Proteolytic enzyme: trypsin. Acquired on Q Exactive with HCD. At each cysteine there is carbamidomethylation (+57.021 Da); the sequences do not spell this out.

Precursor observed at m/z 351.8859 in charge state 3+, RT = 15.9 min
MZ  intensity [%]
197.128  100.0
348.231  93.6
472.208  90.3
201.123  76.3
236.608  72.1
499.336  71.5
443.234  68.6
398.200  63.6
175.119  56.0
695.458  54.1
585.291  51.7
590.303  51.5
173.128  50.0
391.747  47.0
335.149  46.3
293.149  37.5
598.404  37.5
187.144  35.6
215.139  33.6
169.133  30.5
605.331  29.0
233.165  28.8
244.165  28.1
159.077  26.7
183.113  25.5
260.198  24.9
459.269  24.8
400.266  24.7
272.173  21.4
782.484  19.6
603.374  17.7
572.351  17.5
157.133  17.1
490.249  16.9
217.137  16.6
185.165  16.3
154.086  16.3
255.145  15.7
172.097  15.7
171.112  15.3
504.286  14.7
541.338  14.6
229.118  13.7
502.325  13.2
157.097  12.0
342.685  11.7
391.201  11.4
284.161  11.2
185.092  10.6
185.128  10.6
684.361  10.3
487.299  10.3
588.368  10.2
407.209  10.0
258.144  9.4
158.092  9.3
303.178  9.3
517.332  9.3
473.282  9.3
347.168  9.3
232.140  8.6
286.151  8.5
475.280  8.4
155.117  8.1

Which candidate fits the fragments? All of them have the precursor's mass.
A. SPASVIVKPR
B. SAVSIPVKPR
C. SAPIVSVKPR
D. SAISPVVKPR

Candidate D.

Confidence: secure
What each peak is:
m/z 175.12: y1
m/z 272.17: y2
m/z 400.27: y3
m/z 499.34: y4
m/z 598.40: y5
m/z 695.46: y6
m/z 348.23: y6²⁺
m/z 159.08: b2
m/z 782.48: b8
m/z 391.75: b8²⁺
m/z 158.09: y1-NH3
m/z 255.15: y2-NH3
m/z 244.17: a3
m/z 284.16: internal SPV